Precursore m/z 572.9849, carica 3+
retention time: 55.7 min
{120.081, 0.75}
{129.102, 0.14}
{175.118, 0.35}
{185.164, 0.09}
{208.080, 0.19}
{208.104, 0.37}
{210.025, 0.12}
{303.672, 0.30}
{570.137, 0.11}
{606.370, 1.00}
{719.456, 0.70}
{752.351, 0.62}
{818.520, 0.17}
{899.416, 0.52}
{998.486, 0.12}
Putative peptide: HGVITEDFVLGVFKR
Confidence: probable
PTMs: none; Precursor error: -1.8 ppm; Protein match: Malate synthase G (glcB, A0AB73G1G5); Neutral mass: 1715.933 Da; Stretches of unproven order: H1-D7, G11-K14
Peak annotations:
{120.081, 0.75} = Imm-F
{129.102, 0.14} = unknown
{175.118, 0.35} = y1
{185.164, 0.09} = unknown
{208.080, 0.19} = unknown
{208.104, 0.37} = unknown
{210.025, 0.12} = unknown
{303.672, 0.30} = unknown
{570.137, 0.11} = unknown
{606.370, 1.00} = y5
{719.456, 0.70} = y6
{752.351, 0.62} = b7
{818.520, 0.17} = y7
{899.416, 0.52} = b8
{998.486, 0.12} = b9

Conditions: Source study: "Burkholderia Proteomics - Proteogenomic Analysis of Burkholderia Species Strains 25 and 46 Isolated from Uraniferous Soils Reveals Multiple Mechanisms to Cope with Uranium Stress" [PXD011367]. Taxonomy: Burkholderia sp. H5.7(2011). Sample details: strain: SRS-46; genome: SAMN08567954; material: cells; treatment: uranyl nitrate; dose: 1000 µM uranium; time: 1 day; medium: 4 M medium with 0.04% yeast extract. The protease used was trypsin. Measurements were performed with Q Exactive as the instrument.